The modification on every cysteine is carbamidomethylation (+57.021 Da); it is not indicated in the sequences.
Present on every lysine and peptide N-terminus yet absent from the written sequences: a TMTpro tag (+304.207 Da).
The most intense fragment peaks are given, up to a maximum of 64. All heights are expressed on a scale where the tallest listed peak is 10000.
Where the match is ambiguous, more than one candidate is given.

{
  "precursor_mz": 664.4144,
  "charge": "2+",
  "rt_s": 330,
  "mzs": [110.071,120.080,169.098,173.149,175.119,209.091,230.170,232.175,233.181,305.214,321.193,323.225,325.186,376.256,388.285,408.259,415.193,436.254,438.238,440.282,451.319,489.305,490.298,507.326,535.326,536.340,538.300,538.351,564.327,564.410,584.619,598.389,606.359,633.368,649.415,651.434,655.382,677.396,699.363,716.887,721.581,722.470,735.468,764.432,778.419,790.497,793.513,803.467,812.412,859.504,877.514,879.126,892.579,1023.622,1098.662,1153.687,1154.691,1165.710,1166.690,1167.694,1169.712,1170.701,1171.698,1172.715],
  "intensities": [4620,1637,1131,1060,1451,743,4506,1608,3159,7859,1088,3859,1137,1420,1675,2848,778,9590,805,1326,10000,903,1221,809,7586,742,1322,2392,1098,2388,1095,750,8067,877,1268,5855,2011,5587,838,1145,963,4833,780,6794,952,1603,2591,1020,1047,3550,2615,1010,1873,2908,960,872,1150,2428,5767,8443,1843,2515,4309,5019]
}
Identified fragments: 451.319 y1 +K | 564.410 y2 +I | 651.434 y3 +S | 722.470 y4 +A | 793.513 y5 +A | 892.579 y6 +V | 436.254 b1 +M | 535.326 b2 +V | 606.359 b3 +A | 677.396 b4 +A | 764.432 b5 +S | 877.514 b6 +I | 859.504 b6-H2O | 408.259 a1 | 507.326 a2 | 305.214 cleaved tag
Peptide call: MVAASIK (99%)
Mods: only the fixed ones; Mass error: -3.6 ppm; Bonds covered: 6 of 6; Residues the ladder does not order: none

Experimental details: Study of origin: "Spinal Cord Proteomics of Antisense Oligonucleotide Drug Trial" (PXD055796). Sample source (organism): Homo sapiens. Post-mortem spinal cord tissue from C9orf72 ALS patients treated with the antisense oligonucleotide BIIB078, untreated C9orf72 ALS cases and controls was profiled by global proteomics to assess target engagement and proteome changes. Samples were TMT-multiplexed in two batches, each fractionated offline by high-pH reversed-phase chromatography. The sample: run type: fraction series; material: spinal cord tissue; extract: high-pH reversed-phase peptide fraction; fraction: 23. Digestion: trypsin. Recorded with HCD fragmentation (instrument: Orbitrap Astral).